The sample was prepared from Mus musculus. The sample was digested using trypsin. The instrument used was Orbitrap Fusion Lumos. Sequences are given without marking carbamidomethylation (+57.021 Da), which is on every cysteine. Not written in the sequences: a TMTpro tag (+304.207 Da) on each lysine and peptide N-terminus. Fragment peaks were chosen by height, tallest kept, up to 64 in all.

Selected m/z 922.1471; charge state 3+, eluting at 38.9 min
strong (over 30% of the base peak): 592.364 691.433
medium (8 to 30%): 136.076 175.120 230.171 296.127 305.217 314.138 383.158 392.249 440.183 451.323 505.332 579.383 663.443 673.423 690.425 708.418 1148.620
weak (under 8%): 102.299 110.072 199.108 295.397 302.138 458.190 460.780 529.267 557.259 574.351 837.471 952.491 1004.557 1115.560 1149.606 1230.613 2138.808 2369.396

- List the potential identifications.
  SLSVPTDSGVTSVDYDEEQK
Chance of being right: 99%

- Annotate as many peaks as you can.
  - 136.08: imm. Y
- 199.11: int. PT
- 296.13: int. PTD-H2O
- 302.14: int. SVD
- 305.22: tag ion
- 314.14: int. PTD
- 392.25: b1+
- 451.32: y1+
- 458.19: int. PTDSG
- 505.33: b2+
- 557.26: int. PTDSGV
- 574.35: b3-H2O+
- 579.38: y2+
- 592.36: b3+
- 663.44: a4+
- 673.42: b4-H2O+
- 691.43: b4+
- 708.42: y3+
- 837.47: y4+
- 952.49: y5+
- 1004.56: b7+
- 1115.56: y6+
- 1148.62: b9+